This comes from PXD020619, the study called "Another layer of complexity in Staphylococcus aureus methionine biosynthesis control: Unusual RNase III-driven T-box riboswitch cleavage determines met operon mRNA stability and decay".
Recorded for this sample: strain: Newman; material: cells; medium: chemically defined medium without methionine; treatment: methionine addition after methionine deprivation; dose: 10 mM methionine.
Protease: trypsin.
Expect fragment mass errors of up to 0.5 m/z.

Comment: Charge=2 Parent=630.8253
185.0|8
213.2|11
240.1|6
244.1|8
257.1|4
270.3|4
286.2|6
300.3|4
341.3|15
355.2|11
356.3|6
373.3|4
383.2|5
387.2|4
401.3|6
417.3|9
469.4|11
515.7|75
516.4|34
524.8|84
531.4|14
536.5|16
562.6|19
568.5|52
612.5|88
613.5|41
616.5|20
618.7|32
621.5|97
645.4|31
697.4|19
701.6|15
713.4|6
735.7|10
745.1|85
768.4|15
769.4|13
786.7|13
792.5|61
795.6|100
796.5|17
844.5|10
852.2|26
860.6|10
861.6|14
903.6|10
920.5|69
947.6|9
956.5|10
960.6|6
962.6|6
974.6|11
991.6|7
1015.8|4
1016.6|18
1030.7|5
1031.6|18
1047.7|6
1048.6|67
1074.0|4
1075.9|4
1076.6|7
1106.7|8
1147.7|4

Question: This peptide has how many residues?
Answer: It contains 10 residues.

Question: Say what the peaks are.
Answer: 270.3 [y2]; 417.3 [y3]; 531.4 [y4]; 645.4 [y5]; 792.5 [y6]; 920.5 [y7]; 1048.6 [y8]; 524.8 [y8++]; 1147.7 [y9]; 213.2 [b2]; 341.3 [b3]; 469.4 [b4]; 616.5 [b5]; 844.5 [b7]; 991.6 [b8]; 1106.7 [b9]; 903.6 [y7-NH3]; 1030.7 [y8-H2O]; 1031.6 [y8-NH3]; 713.4 [b6-NH3]; 974.6 [b8-NH3]; 621.5 [parent-H2O++]

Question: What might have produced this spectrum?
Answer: IVQQFNNFDK[Label:13C(6)15N(2)] - firm, 99%

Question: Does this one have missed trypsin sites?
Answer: No missed cleavages.